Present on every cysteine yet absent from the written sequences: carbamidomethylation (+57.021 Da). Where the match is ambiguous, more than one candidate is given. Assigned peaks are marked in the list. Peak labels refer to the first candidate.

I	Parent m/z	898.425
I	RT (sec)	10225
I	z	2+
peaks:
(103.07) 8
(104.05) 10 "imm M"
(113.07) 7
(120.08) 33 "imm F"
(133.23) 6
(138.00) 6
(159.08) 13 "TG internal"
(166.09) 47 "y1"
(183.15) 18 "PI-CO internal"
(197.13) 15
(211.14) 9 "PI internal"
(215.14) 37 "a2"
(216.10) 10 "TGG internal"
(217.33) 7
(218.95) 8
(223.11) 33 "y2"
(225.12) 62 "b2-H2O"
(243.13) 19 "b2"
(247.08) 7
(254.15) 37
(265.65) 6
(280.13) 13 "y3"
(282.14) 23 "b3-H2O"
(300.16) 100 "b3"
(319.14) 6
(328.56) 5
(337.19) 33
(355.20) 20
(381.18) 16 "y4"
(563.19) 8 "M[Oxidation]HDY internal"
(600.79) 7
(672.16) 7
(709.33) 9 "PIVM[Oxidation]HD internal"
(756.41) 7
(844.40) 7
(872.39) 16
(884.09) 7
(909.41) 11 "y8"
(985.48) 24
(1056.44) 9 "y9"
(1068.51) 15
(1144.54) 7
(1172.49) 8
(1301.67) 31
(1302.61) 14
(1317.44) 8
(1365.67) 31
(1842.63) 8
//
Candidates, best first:
- ELGMPIVM[Oxidation]HDYLTGGF (confident, 99%)
Calculated monoisotopic mass: 1794.8321 Da | Matched intensity: 57% | Cleavages seen: 8 of 15 | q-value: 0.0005 | From protein: Ribulose bisphosphate carboxylase large chain (rbcL, P34915) | Location: 259-274 | Precursor neutral mass: 1794.835 Da | Order not fixed by the main ion series: E1-L2, M4-V7, H9-L12

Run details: The sample was sourced from Physcomitrium patens. Protease used: trypsin. Acquisition: HCD on Q Exactive.